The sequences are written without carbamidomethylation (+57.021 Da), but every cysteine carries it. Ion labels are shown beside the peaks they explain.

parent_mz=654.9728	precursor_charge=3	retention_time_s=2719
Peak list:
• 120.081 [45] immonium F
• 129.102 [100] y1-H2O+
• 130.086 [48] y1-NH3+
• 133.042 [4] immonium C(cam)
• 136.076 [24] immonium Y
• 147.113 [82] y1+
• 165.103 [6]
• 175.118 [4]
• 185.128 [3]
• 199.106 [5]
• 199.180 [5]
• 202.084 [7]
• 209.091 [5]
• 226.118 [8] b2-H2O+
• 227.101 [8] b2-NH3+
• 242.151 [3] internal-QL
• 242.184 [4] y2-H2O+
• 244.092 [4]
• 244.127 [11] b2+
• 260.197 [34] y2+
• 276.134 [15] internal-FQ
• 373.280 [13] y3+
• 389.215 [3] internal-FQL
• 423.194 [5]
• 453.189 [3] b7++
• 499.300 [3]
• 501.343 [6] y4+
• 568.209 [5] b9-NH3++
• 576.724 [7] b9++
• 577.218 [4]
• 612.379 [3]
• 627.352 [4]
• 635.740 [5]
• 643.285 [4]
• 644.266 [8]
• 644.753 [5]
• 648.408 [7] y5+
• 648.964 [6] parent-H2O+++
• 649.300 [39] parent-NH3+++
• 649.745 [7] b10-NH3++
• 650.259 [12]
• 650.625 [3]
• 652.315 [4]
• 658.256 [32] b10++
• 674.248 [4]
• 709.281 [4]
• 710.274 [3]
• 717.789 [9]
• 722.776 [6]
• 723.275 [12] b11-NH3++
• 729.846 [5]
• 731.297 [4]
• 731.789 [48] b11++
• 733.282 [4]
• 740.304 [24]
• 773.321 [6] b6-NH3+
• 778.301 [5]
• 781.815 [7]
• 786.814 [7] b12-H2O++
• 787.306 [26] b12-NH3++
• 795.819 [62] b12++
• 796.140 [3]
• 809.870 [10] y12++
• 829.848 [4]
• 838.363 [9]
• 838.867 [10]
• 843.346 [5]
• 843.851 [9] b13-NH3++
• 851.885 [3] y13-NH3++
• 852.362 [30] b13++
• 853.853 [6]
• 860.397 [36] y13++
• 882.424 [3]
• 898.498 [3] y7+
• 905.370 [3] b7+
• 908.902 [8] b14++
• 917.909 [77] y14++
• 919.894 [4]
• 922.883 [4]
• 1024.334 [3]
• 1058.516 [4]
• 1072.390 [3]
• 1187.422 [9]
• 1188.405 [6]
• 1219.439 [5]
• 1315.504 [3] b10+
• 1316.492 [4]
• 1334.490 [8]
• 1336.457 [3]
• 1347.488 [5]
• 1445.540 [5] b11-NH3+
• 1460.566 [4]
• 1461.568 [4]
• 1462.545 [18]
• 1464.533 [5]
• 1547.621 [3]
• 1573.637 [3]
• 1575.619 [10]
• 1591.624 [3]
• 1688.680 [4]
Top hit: KDTCERDCSYFQLIK (99%)
Modifications: only the fixed ones | Formula: C83H131N23O28S2 | Mass error: -0.5 ppm | Bond coverage: 11 of 14 | From protein: Integrin beta (LOC127368572, A0A8P4KS23) | Protein's organism: Dicentrarchus labrax | Neutral mass: 1961.897 Da

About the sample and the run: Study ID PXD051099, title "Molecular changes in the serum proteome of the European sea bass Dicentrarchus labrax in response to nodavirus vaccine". The biological material was derived from Dicentrarchus labrax. Sample conditions: material: blood serum. Digestion: trypsin. For these measurements the instrument was Orbitrap Exploris 480.